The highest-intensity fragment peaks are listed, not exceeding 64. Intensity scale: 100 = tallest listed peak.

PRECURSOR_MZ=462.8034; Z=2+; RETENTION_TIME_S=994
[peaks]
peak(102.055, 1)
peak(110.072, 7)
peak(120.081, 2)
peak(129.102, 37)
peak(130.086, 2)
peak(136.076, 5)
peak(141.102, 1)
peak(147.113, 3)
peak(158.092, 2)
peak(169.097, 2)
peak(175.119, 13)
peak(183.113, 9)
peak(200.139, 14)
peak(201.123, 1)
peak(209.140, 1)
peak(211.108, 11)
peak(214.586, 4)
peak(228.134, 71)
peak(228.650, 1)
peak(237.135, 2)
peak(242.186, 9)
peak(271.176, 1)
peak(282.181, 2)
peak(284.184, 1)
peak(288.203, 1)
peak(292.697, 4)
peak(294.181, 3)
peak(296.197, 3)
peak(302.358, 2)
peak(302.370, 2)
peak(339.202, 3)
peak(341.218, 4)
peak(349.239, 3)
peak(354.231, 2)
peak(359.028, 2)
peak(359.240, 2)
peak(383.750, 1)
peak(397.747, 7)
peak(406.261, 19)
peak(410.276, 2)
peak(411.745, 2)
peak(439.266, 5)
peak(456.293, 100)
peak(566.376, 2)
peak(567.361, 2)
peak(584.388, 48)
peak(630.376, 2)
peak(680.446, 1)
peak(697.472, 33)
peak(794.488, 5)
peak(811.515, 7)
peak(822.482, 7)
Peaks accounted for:
ion	m/z
y1	175.119
y2	288.203
y3	359.240
y4	456.293
y4++	228.650
y5	584.388
y5++	292.697
y6	697.472
y6++	349.239
y7	811.515
y7++	406.261
b2	228.134
b3	341.218
y1-NH3	158.092
y2-NH3	271.176
y4-NH3	439.266
y5-NH3	567.361
y5-NH3++	284.184
y6-NH3	680.446
y7-NH3	794.488
y7-NH3++	397.747
b2-NH3	211.108
a2	200.139
int PA-CO	141.102
int PA	169.097
int IK	242.186
int PAI	282.181
int IKPA	410.276
Ranked matches:
1. LNIKPAIR 0.99
Molecular formula: C42H77N13O10
Calculated mass: 923.5916 Da
Error: +0.7 ppm
Intensity explained: 78%
Backbone bonds with an ion: 7 of 7
Organism: Legionella pneumophila
Measured neutral mass: 923.592 Da
Termini: one end was not made by the enzyme
Order not shown by the fragments: none

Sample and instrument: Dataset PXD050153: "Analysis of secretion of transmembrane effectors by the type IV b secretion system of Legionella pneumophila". Biological source: Legionella pneumophila. For digestion, trypsin was used. MS instrument: Q Exactive | fragmentation: HCD.